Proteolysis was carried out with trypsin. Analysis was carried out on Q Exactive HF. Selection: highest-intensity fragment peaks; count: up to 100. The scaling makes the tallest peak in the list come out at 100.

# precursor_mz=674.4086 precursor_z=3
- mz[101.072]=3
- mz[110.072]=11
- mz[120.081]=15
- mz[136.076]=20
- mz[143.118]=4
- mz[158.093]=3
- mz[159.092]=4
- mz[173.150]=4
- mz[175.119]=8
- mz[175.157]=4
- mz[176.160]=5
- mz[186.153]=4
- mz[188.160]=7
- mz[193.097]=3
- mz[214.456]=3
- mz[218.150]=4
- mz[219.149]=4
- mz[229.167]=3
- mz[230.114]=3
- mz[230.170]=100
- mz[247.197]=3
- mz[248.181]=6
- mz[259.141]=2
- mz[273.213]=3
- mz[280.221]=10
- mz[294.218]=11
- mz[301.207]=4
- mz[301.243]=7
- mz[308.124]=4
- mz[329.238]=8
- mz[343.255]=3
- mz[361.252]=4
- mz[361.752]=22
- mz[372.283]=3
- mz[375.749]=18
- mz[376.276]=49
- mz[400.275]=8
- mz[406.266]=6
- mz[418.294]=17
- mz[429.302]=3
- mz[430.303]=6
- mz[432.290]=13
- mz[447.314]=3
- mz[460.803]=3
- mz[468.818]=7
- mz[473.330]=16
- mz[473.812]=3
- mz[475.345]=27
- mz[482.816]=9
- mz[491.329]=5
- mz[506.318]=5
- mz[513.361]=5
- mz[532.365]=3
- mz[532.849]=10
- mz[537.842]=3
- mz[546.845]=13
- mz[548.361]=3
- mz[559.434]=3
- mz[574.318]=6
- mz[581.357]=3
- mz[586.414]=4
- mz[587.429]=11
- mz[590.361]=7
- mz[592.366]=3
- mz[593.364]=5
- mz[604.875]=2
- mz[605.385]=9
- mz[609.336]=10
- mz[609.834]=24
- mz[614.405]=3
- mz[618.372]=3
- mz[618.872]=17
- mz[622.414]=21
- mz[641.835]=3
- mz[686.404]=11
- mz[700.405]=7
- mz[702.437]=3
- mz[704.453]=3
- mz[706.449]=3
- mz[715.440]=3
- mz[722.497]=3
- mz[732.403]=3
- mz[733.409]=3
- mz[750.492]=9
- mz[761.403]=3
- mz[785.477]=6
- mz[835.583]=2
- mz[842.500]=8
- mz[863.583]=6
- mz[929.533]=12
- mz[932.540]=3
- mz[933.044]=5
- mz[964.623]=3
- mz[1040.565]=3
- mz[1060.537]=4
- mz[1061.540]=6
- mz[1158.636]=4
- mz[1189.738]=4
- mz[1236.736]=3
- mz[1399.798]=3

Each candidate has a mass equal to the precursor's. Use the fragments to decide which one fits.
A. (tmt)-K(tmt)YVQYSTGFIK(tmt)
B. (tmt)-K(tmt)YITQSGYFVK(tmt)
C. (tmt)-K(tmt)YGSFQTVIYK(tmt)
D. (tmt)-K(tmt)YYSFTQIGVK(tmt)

Answer: B, (tmt)-K(tmt)YITQSGYFVK(tmt).

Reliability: 0.99
Annotated peaks: 101.072 = imm(Q), 120.081 = imm(F), 136.076 = imm(Y), 230.114 = int. TQ, 230.170 = intact tag, 294.218 = b1 2+, 308.124 = int. SGY, 375.749 = b2 2+, 376.276 = y1, 432.290 = b3 2+, 473.812 = b4-H2O 2+, 475.345 = y2, 482.816 = b4 2+, 537.842 = b5-H2O 2+, 546.845 = b5 2+, 559.434 = a1, 581.357 = b6-H2O 2+, 587.429 = b1, 590.361 = b6 2+, 605.385 = y3-NH3, 618.872 = b7 2+, 622.414 = y3, 700.405 = b8 2+, 722.497 = a2, 750.492 = b2, 785.477 = y4, 835.583 = a3, 842.500 = y5, 863.583 = b3, 929.533 = y6, 964.623 = b4, 1040.565 = y7-NH3, 1158.636 = y8, 1236.736 = b7, 1399.798 = b8